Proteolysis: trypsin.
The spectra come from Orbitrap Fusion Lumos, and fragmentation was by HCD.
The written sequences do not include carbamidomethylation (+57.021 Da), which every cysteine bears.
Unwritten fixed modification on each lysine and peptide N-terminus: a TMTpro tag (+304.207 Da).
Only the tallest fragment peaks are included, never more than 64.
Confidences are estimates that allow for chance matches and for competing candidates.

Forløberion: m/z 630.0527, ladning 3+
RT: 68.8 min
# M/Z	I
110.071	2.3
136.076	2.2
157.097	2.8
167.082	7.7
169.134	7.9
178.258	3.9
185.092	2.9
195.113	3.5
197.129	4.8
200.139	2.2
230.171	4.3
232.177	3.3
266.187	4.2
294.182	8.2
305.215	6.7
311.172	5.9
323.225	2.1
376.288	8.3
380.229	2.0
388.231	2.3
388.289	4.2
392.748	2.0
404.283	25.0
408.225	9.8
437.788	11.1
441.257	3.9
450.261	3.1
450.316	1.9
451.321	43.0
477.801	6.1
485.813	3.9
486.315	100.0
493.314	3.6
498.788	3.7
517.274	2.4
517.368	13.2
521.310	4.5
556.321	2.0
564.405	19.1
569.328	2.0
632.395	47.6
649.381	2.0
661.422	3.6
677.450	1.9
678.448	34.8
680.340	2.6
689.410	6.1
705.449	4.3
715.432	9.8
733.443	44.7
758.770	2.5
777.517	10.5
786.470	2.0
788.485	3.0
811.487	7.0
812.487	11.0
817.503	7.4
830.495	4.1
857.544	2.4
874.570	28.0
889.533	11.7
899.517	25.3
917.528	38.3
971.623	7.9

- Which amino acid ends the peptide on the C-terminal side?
  K = lysine.

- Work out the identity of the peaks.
  451.321 = y1, 564.405 = y2, 678.448 = y3, 777.517 = y4, 874.570 = y5, 437.788 = y5 2+, 971.623 = y6, 486.315 = y6 2+, 404.283 = b1, 517.368 = b2, 632.395 = b3, 733.443 = b4, 830.495 = b5, 917.528 = b6, 661.422 = y3-NH3, 857.544 = y5-NH3, 477.801 = y6-NH3 2+, 715.432 = b4-H2O, 812.487 = b5-H2O, 899.517 = b6-H2O, 376.288 = a1, 705.449 = a4, 889.533 = a6, 157.097 = int(PS-CO), 167.082 = int(PS-H2O), 169.134 = int(PV-CO), 185.092 = int(PS), 195.113 = int(PP), 197.129 = int(PV), 294.182 = int(PPV), 311.172 = int(PVN), 408.225 = int(PPVN), 521.310 = int(PPVNL), 305.215 = cleaved tag

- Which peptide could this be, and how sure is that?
  - VLDTPSPPVNLK	99%

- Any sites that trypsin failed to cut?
  Zero.

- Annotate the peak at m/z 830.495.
  m/z 830.495 is labelled b5, which refers to the first 5 residues (VLDTP), charge 1+.

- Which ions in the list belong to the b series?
  b1, b2, b3, b4, b5 and b6.

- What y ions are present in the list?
  y1, y2, y3, y4, y5 and y6.